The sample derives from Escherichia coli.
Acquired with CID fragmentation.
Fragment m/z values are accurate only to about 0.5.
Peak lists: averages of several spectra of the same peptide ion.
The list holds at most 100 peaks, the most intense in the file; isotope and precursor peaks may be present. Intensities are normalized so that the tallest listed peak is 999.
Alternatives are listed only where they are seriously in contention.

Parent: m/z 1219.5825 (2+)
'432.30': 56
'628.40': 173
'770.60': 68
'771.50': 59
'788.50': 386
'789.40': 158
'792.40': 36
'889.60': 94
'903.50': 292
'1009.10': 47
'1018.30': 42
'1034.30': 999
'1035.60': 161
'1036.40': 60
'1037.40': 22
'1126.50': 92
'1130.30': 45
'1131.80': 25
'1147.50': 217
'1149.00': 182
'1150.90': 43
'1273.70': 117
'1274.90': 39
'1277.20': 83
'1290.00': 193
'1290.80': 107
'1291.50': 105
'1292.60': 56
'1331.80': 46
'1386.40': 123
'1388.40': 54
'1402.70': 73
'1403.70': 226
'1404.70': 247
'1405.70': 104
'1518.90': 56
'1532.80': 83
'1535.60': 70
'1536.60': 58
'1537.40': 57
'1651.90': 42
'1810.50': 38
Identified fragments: 1034.30 y9 | 788.50 y7 | 903.50 y8 | 1404.70 b13 | 1147.50 y10 | 628.40 y6 | 789.40 y7 iso1 | 1273.70 b12-18 | 1291.50 b12 | 1405.70 b13 iso1 | 889.60 b8-18 | 1402.70 y13 | 1535.60 b14 | 1536.60 b14 iso1 | 1292.60 b12 iso1 | 432.30 y4 | 1018.30 b9-18
Best candidate: ELDGLSYEEIAAIMDC(cam)PVGTVR
Confidence: 0.90
Molecular formula: C104H168N26O37S2
Bond coverage: 7 of 21
From protein: ECF RNA polymerase sigma-E factor (rpoE, P0AGB6)
Location: 150-171